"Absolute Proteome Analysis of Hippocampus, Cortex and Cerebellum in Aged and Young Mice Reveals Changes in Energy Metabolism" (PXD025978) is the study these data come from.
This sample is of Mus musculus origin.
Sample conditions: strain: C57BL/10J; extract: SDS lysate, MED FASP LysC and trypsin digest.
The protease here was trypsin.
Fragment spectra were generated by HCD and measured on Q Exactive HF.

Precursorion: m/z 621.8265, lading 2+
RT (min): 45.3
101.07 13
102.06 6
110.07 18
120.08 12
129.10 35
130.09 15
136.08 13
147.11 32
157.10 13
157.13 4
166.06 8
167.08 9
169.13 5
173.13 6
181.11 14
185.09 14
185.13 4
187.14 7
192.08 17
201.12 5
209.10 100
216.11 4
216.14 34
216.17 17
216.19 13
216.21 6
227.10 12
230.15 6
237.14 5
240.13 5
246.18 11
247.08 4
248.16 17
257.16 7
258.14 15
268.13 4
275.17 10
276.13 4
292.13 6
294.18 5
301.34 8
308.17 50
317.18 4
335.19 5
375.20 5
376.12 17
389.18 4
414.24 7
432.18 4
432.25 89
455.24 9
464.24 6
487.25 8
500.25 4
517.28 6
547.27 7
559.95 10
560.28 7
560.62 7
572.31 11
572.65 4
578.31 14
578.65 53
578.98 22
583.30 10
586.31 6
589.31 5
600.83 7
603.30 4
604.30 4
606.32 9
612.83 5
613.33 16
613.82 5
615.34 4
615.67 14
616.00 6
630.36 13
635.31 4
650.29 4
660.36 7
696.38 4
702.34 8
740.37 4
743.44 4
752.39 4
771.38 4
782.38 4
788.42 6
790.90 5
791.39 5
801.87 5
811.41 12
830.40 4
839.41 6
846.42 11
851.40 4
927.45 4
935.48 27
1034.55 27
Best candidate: AHVFQIDPSTK [almost certain, 99%]
Calculated mass: 1241.6404 Da
Explained intensity: 50%
From protein: Homer protein homolog 2 (Homer2, Q9QWW1)
Residues: 11-21
Taxon: Mus musculus
Peak labels: 101.07 = Q immonium | 110.07 = H immonium | 120.08 = F immonium | 129.10 = y1-18 | 130.09 = y1-17 | 147.11 = y1 | 157.10 = int(PS-28) | 167.08 = int(PS-18) | 181.11 = a2 | 185.09 = int(PS) | 209.10 = b2 | 230.15 = y2-18 | 237.14 = int(HV) | 248.16 = y2 | 276.13 = int(FQ) | 308.17 = b3 | 317.18 = y3-18 | 335.19 = y3 | 375.20 = int(VFQ) | 414.24 = y4-18 | 432.25 = y4 | 455.24 = b4 | 547.27 = y5 | 583.30 = b5 | 586.31 = y10^2 | 660.36 = y6 | 696.38 = b6 | 788.42 = y7 | 811.41 = b7 | 935.48 = y8 | 1034.55 = y9